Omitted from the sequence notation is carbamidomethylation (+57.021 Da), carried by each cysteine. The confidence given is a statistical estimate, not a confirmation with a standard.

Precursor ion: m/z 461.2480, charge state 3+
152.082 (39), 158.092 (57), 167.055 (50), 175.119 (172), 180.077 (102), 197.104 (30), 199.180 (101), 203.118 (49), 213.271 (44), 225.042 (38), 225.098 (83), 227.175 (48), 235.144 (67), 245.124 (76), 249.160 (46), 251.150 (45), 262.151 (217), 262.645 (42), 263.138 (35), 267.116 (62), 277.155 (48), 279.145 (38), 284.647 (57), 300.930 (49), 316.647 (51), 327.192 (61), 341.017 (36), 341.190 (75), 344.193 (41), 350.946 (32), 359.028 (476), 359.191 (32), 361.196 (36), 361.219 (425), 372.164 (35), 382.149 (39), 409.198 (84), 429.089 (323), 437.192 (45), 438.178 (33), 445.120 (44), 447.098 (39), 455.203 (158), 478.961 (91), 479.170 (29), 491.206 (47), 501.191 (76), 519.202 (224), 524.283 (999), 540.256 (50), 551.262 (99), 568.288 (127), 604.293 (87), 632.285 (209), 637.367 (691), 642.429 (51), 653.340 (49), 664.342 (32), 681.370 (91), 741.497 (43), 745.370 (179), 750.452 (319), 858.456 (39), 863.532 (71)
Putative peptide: M(ox)FSHILIYVSR
Estimated confidence: 0.99
Molecular formula: C64H100N16O16S
Calculated mass: 1380.7224 Da
Precursor mass error: -0.2 ppm
Cleavages seen: 7 of 10
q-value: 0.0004
Peak annotations: y1 175.119, y2 262.151, y3 361.219, y4 524.283, y4 2+ 262.645, y5 637.367, y6 750.452, y7 863.532, b4 519.202, b5 632.285, b5 2+ 316.647, b6 745.370, b7 858.456, y1-NH3 158.092, y2-NH3 245.124, y3-NH3 344.193, b4-CH4SO 455.203, b4-H2O 501.191, b5-CH4SO 568.288, b6-CH4SO 681.370, a2 267.116, a4 491.206, a5 604.293, internal-SH-CO 197.104, internal-IL-CO 199.180, internal-SH 225.098, internal-IL 227.175, internal-YV-CO 235.144, internal-IY-CO 249.160, internal-HI 251.150, internal-YV 263.138, internal-IY 277.155, internal-FSH 372.164

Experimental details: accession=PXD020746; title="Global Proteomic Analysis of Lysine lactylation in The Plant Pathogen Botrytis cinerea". Sample details: organism: Botrytis cinerea; strain: B05.10; material: mycelium; genotype: wild type; medium: YEPD; extract: anti-lactyllysine enriched tryptic peptides. Cleaved with trypsin. Setup: Q Exactive HF, HCD.